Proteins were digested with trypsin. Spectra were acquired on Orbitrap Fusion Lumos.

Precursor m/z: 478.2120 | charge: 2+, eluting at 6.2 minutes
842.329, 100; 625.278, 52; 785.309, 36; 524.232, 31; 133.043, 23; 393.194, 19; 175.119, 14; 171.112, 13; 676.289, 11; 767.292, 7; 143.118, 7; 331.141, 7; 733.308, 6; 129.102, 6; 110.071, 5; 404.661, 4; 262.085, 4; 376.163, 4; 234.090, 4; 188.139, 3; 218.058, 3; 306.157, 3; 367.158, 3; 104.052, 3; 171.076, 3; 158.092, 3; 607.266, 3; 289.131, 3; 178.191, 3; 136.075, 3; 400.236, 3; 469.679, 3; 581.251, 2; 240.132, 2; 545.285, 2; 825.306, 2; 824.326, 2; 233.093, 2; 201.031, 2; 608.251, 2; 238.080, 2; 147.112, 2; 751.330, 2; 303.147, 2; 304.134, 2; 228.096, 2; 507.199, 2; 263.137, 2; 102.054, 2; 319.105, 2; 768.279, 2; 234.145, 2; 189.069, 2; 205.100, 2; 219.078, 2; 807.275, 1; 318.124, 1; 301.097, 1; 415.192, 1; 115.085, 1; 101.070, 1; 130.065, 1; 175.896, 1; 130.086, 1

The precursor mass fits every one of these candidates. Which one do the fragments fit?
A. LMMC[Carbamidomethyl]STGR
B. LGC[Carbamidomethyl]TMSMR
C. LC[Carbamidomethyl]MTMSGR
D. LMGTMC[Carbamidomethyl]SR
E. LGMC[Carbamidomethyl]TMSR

B fits best. Matching the b and y ions to the spectrum gives 2 for A, 9 for B, 2 for C, 2 for D and 5 for E.

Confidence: 99%
Peaks accounted for:
immonium M 104.052
immonium C(cam) 133.043
a2 143.118
y1-17 158.092
b2 171.112
y1 175.119
TM-28 internal 205.100
GC[Carbamidomethyl] internal 218.058
MS internal 219.078
TM internal 233.093
C[Carbamidomethyl]T-28 internal 234.090
C[Carbamidomethyl]T internal 262.085
y2-17 289.131
GC[Carbamidomethyl]T-18 internal 301.097
a3 303.147
y5-18^2 304.134
y2 306.157
GC[Carbamidomethyl]T internal 319.105
b3 331.141
y3-17 376.163
y3 393.194
y4-17 507.199
y4 524.232
y5-18 607.266
y5-17 608.251
y5 625.278
y6-18 767.292
y6-17 768.279
y6 785.309
y7-18 824.326
y7-17 825.306
y7 842.329